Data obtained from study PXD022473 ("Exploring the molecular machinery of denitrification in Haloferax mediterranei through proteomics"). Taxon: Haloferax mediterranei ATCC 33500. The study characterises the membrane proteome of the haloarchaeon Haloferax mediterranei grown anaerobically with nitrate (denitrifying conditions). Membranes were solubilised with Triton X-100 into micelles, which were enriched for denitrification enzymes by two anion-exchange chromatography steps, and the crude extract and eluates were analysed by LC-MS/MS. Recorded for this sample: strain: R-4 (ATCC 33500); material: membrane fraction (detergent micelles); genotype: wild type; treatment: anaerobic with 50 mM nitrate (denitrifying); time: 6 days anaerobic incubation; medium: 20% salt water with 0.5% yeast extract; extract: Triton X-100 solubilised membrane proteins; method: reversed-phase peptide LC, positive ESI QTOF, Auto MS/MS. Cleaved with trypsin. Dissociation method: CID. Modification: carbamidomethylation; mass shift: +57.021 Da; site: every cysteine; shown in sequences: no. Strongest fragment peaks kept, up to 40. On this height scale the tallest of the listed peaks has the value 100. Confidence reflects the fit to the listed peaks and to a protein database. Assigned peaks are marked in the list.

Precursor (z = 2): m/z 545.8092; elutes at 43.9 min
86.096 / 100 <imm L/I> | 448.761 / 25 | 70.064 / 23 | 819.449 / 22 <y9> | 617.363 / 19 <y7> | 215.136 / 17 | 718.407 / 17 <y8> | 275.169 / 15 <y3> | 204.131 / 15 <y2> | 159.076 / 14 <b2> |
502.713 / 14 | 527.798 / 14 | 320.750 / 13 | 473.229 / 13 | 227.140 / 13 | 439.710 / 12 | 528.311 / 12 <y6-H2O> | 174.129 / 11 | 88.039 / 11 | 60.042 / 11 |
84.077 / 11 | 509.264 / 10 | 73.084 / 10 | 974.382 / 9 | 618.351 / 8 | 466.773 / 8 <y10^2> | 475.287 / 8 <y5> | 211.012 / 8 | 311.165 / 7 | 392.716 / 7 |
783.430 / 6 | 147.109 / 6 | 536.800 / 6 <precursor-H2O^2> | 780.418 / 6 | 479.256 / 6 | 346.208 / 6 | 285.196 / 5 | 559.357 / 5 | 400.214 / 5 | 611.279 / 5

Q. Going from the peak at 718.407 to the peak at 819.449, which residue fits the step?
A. Here the gap is 101.042, a match for threonine (T) with its residue mass of 101.048.

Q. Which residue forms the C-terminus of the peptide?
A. Residue: lysine (K).

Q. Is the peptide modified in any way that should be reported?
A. None to report.

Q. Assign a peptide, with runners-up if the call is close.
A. SAITTAASIAGK
Assignment confidence: 0.99

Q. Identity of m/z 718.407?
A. m/z 718.407 is due to y8, that is, the last 8 residues (TAASIAGK), charge 1+.

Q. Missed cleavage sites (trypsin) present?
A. Count: 0.

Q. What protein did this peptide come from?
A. Membrane protein (HFX_1269, I3R422), residues 169 to 180.